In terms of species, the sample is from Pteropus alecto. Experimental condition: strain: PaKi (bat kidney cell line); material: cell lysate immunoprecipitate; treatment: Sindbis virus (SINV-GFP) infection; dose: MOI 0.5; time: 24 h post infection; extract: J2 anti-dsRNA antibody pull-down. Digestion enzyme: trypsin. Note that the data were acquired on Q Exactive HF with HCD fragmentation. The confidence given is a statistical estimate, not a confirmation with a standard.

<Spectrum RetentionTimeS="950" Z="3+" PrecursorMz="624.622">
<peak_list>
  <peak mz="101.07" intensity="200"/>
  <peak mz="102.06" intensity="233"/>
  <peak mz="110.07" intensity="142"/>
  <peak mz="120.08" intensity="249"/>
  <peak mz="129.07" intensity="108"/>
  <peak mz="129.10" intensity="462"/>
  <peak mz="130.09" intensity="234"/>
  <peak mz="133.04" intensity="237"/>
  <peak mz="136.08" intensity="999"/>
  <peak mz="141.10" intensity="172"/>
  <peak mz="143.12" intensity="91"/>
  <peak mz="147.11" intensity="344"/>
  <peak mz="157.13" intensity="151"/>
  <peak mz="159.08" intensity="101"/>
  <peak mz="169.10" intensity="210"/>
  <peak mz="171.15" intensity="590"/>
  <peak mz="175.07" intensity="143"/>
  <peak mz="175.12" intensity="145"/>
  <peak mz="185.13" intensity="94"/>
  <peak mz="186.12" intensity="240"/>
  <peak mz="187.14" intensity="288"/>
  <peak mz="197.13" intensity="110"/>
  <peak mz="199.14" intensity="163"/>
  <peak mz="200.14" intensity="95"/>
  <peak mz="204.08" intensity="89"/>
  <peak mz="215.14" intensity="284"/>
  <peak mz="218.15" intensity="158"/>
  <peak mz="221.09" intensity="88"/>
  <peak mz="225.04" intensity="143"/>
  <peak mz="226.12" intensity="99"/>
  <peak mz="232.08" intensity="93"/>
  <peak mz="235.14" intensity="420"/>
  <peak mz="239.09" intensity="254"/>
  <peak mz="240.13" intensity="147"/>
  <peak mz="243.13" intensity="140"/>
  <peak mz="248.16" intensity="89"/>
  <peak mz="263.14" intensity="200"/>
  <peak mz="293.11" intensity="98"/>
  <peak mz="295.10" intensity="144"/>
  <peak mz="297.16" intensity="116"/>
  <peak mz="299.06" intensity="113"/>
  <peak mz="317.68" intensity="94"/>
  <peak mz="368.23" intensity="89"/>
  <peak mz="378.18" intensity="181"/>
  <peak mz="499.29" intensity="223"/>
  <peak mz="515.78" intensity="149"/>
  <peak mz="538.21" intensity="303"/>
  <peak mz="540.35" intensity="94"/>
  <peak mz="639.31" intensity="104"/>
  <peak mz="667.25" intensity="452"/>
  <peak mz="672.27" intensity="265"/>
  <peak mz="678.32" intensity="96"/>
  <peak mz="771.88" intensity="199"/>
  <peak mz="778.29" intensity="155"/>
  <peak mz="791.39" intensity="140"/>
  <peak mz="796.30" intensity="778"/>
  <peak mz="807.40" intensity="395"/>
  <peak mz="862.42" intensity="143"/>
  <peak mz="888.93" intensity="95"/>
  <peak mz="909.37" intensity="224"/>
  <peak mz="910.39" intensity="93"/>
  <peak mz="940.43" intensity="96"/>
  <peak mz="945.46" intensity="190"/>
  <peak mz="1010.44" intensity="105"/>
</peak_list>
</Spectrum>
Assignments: 147.11 y(1), 218.15 y(2), 378.18 y(3), 538.21 y(4), 667.25 y(5), 796.30 y(6), 909.37 y(7), 1010.44 y(8), 185.13 b(2), 499.29 b(4), 791.39 b(6), 862.42 b(7), 129.10 y(1)-H2O, 130.09 y(1)-NH3, 200.14 y(2)-H2O, 778.29 y(6)-H2O, 945.46 b(8)-H2O, 157.13 a(2), 102.06 immonium E, 133.04 immonium C(cam), 136.08 immonium Y
What it could be:
1. LAKE[+57.0215]YEATLEEC[+57.0215]C[+57.0215]AK, very low
2. LAK[+57.0215]EYEATLEEC[+57.0215]C[+57.0215]AK, very low
3. [+57.0215]-LAKEYEATLEEC[+57.0215]C[+57.0215]AK, very low